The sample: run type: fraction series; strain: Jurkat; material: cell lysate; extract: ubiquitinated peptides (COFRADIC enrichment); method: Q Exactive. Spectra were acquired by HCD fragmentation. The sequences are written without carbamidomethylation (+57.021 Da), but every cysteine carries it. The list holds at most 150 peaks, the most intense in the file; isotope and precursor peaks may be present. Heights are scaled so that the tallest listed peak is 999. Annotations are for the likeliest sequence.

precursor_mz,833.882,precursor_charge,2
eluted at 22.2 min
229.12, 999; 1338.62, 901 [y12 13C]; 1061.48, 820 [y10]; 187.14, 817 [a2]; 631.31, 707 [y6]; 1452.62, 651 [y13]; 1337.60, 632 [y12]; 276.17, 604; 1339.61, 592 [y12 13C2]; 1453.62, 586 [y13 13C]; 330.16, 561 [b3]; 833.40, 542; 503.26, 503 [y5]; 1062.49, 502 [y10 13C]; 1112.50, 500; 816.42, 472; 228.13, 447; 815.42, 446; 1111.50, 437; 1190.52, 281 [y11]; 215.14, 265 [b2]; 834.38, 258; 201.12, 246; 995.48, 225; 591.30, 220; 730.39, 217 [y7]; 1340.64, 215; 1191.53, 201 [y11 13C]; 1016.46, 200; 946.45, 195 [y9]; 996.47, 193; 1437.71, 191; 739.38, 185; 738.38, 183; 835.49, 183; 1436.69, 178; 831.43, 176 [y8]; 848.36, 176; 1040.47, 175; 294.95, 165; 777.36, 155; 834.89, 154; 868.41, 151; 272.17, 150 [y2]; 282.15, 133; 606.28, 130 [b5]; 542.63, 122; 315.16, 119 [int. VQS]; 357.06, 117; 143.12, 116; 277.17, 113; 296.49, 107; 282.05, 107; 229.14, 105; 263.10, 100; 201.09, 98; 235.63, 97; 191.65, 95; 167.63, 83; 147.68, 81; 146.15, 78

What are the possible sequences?
TLDFEDDTVQSSGPR
Estimated confidence: 99%

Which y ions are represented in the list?
y2, y5, y6, y7, y8, y9, y10, y11, y12 and y13.

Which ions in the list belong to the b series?
b2, b3 and b5.

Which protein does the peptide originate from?
Leucine-rich repeat flightless-interacting protein 1 (LRRFIP1, Q32MZ4), residues 676 to 690.

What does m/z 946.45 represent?
m/z 946.45: y9, the last 9 residues (DTVQSSGPR), charge 1+.